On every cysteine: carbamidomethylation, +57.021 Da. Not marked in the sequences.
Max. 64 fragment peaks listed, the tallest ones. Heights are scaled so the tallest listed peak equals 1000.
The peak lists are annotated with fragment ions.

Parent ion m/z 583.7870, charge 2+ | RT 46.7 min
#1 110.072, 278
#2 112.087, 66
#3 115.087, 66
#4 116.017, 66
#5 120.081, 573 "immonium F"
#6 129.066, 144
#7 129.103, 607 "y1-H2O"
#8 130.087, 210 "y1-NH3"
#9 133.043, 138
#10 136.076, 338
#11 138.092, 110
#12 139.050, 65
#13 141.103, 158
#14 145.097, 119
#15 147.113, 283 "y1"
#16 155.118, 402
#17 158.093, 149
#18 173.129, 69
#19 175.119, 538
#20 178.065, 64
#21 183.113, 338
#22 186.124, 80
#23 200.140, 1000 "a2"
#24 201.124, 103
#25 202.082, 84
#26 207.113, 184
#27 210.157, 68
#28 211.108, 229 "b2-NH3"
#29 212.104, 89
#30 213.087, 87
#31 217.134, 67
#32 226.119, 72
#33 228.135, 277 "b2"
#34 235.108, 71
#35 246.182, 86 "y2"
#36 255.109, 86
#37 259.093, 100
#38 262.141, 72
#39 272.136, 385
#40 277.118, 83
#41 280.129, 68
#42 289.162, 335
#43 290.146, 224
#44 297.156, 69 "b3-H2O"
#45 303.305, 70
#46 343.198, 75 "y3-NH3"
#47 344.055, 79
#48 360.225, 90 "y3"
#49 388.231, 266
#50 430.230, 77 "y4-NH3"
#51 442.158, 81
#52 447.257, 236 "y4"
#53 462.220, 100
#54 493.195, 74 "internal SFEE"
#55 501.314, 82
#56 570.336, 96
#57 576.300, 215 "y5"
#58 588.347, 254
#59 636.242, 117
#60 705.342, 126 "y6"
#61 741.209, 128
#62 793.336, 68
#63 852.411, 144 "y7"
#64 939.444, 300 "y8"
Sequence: NLSFEESNVK
Conf.: good, 90%
Mods: none | Molecular formula: C50H79N13O19 | Calculated mass: 1165.5615 Da | Explained intensity: 41% | Protein: AT-rich interactive domain-containing protein 2 (Arid2, E9Q7E2) | Precursor neutral mass: 1165.559 Da | Stretches of unproven order: N1-L2

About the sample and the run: The specimen is from Mus musculus. Sample details: strain: C57BL/6J; material: isolated lung alveolar type 2 cells; genotype: Sftpc I73T knock-in with Emc3 deletion in AT2 cells (I73T/CreERT;Emc3 flox/flox). Proteolysis was carried out with trypsin. The instrument in this experiment was Q Exactive HF; ions were fragmented by HCD.